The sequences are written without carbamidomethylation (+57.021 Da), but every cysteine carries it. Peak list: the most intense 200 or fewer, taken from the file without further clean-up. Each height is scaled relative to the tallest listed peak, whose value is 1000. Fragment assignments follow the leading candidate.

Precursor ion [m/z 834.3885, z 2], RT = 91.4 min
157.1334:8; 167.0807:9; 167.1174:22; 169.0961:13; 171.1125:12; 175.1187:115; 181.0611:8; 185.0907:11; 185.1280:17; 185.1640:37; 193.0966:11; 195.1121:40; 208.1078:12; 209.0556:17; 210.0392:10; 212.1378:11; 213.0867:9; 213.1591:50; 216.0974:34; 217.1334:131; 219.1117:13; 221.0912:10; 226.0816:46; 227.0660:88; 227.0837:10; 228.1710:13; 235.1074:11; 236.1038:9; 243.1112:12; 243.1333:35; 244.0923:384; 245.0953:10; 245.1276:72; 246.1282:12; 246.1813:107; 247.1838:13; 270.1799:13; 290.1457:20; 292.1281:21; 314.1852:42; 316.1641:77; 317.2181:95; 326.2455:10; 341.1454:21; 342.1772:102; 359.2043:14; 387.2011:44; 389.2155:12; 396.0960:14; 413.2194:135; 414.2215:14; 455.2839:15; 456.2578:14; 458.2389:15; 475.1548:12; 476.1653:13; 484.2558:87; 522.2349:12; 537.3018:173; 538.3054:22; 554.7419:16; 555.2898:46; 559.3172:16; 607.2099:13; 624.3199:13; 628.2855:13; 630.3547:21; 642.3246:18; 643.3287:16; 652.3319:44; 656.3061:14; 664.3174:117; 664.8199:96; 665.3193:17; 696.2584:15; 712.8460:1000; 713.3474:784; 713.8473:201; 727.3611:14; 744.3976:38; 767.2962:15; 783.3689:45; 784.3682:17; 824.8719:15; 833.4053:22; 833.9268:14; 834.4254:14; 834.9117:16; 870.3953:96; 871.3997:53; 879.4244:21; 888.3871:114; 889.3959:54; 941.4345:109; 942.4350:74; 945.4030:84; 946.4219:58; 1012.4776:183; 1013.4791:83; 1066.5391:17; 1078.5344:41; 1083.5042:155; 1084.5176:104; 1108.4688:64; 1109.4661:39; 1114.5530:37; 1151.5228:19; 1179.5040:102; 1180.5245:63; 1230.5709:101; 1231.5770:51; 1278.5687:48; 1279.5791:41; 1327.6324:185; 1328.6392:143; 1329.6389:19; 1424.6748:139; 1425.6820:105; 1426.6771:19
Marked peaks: 246.18 (y2 +VK), 317.22 (y3 +A), 537.30 (y5 +GY), 652.33 (y6 +D), 783.37 (y7 +M), 870.40 (y8 +S), 941.43 (y9 +A), 1012.48 (y10 +A), 1083.50 (y11 +A), 1230.57 (y12 +F), 1327.63 (y13 +P), 664.32 (y13 2+), 1424.67 (y14 +P), 712.85 (y14 2+), 244.09 (b2 +DQ), 341.15 (b3 +P), 656.31 (b6 +PFA), 228.17 (y2-H2O), 226.08 (b2-H2O), 227.07 (b2-NH3), 216.10 (a2), 167.12 (int(PP-CO)), 171.11 (int(AV)), 193.10 (int(GY-CO)), 195.11 (int(PP)), 217.13 (int(PF-CO)), 219.11 (int(FA)), 221.09 (int(GY)), 235.11 (int(YA)), 245.13 (int(PF)), 292.13 (int(GYA)), 316.16 (int(PFA)), 387.20 (int(PFAA)), 413.22 (int(PPFA)), 458.24 (int(PFAAA)), 484.26 (int(PPFAA)), 555.29 (int(PPFAAA)), 227.08 (b2-H2O M+1), 245.10 (b2 M+1), 246.13 (int(PF) M+1), 247.18 (y2 M+1), 414.22 (int(PPFA) M+1), 538.31 (y5 M+1), 664.82 (y13 2+ M+1), 665.32 (y13 2+ M+2), 713.35 (y14 2+ M+1), 713.85 (y14 2+ M+2), 784.37 (y7 M+1), 871.40 (y8 M+1), 942.44 (y9 M+1), 1013.48 (y10 M+1), 1231.58 (y12 M+1), 1328.64 (y13 M+1), 1329.64 (y13 M+2), 1425.68 (y14 M+1), 1426.68 (y14 M+2)
Plausible peptides:
  DQPPFAAASMDGYAVK, firm, 99%
Modifications: none
Elemental formula: C74H110N18O24S
Theoretical neutral mass: 1666.7661 Da
Precursor mass error: -2.2 ppm
Explained intensity: 75%
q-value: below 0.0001
Protein match: Molybdopterin molybdenumtransferase (moaA, Q5LRH5)
Location: 42-57
Organism: Ruegeria pomeroyi
Residues the ladder does not order: D1-Q2, G12-Y13, V15-K16

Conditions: The study's record names Alteromonas macleodii and Ruegeria pomeroyi DSS-3. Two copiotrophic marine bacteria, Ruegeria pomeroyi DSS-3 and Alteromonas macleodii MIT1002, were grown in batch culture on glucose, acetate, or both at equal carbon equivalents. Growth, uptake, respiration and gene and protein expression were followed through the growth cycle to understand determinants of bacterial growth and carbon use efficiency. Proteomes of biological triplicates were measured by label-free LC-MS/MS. Sample conditions: strain: DSS-3; material: cells; medium: acetate. Digestion was done with trypsin. Instrument: Orbitrap Fusion.